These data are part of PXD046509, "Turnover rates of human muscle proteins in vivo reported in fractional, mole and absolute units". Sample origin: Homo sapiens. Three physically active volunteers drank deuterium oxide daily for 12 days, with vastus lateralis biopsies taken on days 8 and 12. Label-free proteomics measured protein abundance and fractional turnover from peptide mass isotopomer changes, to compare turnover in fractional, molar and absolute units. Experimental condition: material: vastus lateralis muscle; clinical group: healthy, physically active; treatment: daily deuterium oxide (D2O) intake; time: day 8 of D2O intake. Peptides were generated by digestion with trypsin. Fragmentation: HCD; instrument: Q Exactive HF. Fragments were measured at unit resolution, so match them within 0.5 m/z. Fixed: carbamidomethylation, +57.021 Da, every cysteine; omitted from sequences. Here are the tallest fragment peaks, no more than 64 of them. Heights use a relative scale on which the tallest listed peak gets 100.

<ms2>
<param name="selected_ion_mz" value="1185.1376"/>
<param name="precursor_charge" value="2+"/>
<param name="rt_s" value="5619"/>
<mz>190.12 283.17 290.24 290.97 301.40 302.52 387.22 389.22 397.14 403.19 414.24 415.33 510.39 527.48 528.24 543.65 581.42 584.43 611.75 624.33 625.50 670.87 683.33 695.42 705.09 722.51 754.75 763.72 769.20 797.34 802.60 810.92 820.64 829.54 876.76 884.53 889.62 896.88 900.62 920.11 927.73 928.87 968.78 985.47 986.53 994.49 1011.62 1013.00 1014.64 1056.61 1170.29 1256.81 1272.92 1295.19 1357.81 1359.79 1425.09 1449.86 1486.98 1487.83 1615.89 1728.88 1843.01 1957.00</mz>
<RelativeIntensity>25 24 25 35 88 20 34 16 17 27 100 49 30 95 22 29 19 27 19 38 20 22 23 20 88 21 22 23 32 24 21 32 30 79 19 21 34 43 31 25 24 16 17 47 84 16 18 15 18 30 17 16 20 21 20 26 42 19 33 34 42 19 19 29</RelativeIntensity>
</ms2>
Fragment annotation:
- 290.24: y2 +DR
- 403.19: y3 +L
- 829.54: y7
- 985.47: y9 +GV
- 1056.61: y10 +A
- 1256.81: y12 +SL
- 1357.81: y13 +T
- 1486.98: y14 +E
- 1843.01: y17 +DLQ
- 301.40: b3 +[Carbamyl]-GTV
- 414.24: b4 +L
- 527.48: b5 +L
- 283.17: b3-H2O
- 624.33: b6-H2O
- 994.49: b9-H2O
- 625.50: b6-H2O iso1
- 1487.83: y14 iso1
Call: [Carbamyl]-GTVLLDLQETSLAGVANQLLDR [likely]
Observed mass: 2368.261 Da